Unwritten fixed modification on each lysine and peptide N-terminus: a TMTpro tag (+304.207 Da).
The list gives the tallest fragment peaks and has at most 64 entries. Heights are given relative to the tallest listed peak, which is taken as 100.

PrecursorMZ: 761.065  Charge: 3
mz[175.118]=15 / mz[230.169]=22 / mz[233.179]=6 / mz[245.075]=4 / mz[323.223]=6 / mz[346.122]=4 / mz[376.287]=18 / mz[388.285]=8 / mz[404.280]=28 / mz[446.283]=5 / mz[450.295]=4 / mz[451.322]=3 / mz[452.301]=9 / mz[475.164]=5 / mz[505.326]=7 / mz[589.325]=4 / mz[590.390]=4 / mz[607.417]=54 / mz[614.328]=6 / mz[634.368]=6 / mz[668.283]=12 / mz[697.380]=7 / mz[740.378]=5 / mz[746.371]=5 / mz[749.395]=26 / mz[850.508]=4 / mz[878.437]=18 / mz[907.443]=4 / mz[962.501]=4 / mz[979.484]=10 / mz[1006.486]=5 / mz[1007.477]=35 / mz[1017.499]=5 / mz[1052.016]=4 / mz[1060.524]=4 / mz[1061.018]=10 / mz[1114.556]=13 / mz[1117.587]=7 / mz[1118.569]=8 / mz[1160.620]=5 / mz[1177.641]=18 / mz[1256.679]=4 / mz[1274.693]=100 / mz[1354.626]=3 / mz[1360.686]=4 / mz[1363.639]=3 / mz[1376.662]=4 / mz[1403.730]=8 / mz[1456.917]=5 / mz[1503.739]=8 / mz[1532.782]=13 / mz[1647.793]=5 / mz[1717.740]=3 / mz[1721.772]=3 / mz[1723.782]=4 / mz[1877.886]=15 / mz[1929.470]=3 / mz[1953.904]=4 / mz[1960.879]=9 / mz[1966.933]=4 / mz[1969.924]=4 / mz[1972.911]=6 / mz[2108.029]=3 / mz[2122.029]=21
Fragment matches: 175.12 -> y1; 607.42 -> y2; 850.51 -> y4; 1177.64 -> y7; 589.33 -> y7 2+; 1274.69 -> y8; 1403.73 -> y9; 1532.78 -> y10; 1647.79 -> y11; 1877.89 -> y13; 404.28 -> b1; 505.33 -> b2; 634.37 -> b3; 749.40 -> b4; 878.44 -> b5; 1007.48 -> b6; 590.39 -> y2-NH3; 1160.62 -> y7-NH3; 1256.68 -> y8-H2O; 376.29 -> a1; 979.48 -> a6; 245.08 -> internal ED; 346.12 -> internal TED; 475.16 -> internal TEDE; 668.28 -> internal PPTEQD
Leading candidate: VTEDEEPPTEQDKR [high, 99%]
Modifications: only the fixed ones
Formula: C84[13C]14H159N21[15N]4O36
Matched intensity: 64%
Cleavages seen: 10 of 13
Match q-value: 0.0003
Observed mass: 2280.173 Da
Order not shown by the fragments: P8-E10, Q11-D12

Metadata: Biological source: Mus musculus. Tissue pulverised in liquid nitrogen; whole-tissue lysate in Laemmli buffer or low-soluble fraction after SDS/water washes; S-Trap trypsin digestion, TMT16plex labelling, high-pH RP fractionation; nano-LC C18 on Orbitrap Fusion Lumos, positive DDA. Sample conditions: strain: C57BL/6J; genotype: wild type; mixed in run: ages 6, 15, 24 and 30 months. Digestion enzyme: trypsin. Instrument for these spectra: Orbitrap Fusion Lumos.